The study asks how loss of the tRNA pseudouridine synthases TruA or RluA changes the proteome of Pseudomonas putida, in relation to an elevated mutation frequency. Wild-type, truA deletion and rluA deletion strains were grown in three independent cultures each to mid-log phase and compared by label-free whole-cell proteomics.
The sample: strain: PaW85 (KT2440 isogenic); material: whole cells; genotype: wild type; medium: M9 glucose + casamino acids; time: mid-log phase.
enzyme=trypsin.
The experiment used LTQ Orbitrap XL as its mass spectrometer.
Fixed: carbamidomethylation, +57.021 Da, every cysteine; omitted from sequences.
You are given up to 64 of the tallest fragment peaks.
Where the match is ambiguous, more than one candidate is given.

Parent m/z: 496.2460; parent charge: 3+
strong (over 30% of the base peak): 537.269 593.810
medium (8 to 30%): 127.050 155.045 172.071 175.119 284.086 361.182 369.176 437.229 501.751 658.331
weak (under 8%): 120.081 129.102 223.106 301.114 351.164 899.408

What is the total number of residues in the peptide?
14 residues in total.

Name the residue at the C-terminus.
Arginine, symbol R.

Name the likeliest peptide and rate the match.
{"GNELAEGIRADADR": "high, 99%"}

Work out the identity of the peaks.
[(537.269, "y10++"), (593.810, "y11++"), (658.331, "y12++"), (437.229, "y8++"), (172.071, "b2"), (501.751, "y9++"), (175.119, "y1"), (155.045, "b2-NH3"), (361.182, "y3"), (284.086, "b3-NH3"), (301.114, "b3")]

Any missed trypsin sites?
1 (after R9).